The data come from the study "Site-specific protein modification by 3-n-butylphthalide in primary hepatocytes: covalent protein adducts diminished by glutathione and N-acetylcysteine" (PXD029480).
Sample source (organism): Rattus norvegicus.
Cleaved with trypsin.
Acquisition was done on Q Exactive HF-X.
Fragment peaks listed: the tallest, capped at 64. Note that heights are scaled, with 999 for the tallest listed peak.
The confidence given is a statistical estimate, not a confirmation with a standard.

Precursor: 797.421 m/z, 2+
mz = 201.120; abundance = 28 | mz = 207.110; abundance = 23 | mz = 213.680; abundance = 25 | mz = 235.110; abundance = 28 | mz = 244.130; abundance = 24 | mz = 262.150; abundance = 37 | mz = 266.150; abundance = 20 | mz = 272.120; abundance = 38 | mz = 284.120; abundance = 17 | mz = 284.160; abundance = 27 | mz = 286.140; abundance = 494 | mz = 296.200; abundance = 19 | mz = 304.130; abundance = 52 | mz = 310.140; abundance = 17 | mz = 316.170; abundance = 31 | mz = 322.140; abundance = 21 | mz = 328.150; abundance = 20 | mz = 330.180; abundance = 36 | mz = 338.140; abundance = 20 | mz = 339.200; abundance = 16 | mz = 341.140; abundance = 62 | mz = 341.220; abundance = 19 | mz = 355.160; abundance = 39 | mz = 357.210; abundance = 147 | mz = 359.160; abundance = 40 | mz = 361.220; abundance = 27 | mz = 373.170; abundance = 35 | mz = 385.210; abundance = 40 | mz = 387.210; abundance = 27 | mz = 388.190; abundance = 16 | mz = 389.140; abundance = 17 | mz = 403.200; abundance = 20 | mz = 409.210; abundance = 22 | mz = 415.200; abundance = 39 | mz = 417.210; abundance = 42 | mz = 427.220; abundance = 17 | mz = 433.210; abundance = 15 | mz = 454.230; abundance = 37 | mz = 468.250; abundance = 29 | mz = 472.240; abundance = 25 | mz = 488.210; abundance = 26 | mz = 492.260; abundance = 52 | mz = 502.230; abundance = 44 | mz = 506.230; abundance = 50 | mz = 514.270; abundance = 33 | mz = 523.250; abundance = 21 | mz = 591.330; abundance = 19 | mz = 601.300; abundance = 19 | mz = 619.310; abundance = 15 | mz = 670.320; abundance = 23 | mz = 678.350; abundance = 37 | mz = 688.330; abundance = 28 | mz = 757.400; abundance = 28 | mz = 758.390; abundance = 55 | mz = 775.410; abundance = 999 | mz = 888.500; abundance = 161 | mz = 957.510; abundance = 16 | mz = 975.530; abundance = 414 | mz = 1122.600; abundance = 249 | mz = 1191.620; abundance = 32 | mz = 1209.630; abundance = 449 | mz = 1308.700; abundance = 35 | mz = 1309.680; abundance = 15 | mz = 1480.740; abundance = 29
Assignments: 262.15 y2 +SR, 361.22 y3 +V, 492.26 y4 +M, 591.33 y5 +V, 775.41 y7 +PS, 888.50 y8 +I, 975.53 y9 +S, 1122.60 y10 +F, 1209.63 y11 +S, 1308.70 y12 +V, 1480.74 y14 +GD, 286.14 b3 +IGD, 385.21 b4 +V, 472.24 b5 +S, 619.31 b6 +F, 757.40 y7-H2O, 758.39 y7-NH3, 1191.62 y11-H2O, 454.23 b5-H2O, 601.30 b6-H2O, 688.33 b7-H2O, 235.11 internal SF, 266.15 internal PSV-H2O, 284.16 internal PSV, 304.13 internal SFS-H2O, 322.14 internal SFS, 415.20 internal PSVM, 514.27 internal PSVMV
Peptide call: IGDVSFSIPSVMVSR - 99%
Modified residues: none
Calculated mass: 1592.8232 Da
Bonds covered: 11 of 14
Source protein: Liver carboxylesterase 1F (Ces1f, Q64573)
Location: 419-433
Taxon: Rattus norvegicus
Precursor neutral mass: 1592.827 Da
Order not fixed by the main ion series: G2-D3, P9-S10, S14-R15